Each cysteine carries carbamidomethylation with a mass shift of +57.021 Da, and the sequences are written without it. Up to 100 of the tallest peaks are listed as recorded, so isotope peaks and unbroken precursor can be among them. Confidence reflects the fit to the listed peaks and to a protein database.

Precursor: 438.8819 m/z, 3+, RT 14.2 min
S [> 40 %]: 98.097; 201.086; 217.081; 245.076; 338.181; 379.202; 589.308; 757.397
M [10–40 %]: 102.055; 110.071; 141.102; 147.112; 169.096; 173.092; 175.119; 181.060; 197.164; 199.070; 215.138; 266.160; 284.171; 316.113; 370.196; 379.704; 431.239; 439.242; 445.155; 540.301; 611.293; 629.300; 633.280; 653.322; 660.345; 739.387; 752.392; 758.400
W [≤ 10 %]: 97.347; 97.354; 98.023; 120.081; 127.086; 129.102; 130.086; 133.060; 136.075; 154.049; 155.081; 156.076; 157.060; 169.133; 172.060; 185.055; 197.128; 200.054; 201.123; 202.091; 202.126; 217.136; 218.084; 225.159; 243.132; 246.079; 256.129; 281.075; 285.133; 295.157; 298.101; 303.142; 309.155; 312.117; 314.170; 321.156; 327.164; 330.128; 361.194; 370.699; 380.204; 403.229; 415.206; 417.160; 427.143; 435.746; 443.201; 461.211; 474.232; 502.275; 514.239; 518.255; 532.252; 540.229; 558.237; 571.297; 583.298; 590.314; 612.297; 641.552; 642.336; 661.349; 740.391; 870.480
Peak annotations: 147.112: y(1); 284.171: y(2); 431.239: y(3); 502.275: y(4); 589.308: y(5); 295.157: y(5)++; 660.345: y(6); 757.397: y(7); 379.202: y(7)++; 870.480: y(8); 435.746: y(8)++; 245.076: b(2); 316.113: b(3); 445.155: b(4); 558.237: b(5); 129.102: y(1)-H2O; 130.086: y(1)-NH3; 266.160: y(2)-H2O; 243.132: y(4)-NH3++; 571.297: y(5)-H2O; 642.336: y(6)-H2O; 739.387: y(7)-H2O; 370.196: y(7)-H2O++; 298.101: b(3)-H2O; 427.143: b(4)-H2O; 540.229: b(5)-H2O; 217.081: a(2); 417.160: a(4); 141.102: int PA-CO; 169.096: int PA; 173.092: int EA-CO; 201.086: int EA; 256.129: int PAS; 285.133: int FH; 312.117: int EAE-H2O; 314.170: int AEI; 327.164: int PASA; 330.128: int EAE; 443.201: int SAFH; 474.232: int PASAF; 611.293: int PASAFH; 102.055: imm(E); 110.071: imm(H); 120.081: imm(F); 202.091: int EA M+1; 218.084: a(2) M+1; 246.079: b(2) M+1; 370.699: y(7)-H2O++ M+1; 379.704: y(7)++ M+1; 380.204: y(7)++ M+2; 590.314: y(5) M+1; 612.297: int PASAFH M+1; 661.349: y(6) M+1; 740.391: y(7)-H2O M+1; 758.400: y(7) M+1
Potential peptides: {"DEAEIPASAFHK": "almost certain, 99%"}
Modifications: none; Chemical formula: C58H87N15O20; Explained intensity: 68%; Backbone bonds with an ion: 10 of 11; Neutral mass: 1313.624 Da; Residues the ladder does not order: D1-E2

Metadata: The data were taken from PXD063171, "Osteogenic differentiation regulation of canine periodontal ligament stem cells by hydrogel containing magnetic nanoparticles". The sample was obtained from Canis lupus lupus. The sample: material: periodontal ligament stem cells. Proteolytic enzyme: trypsin. Instrument | Q Exactive.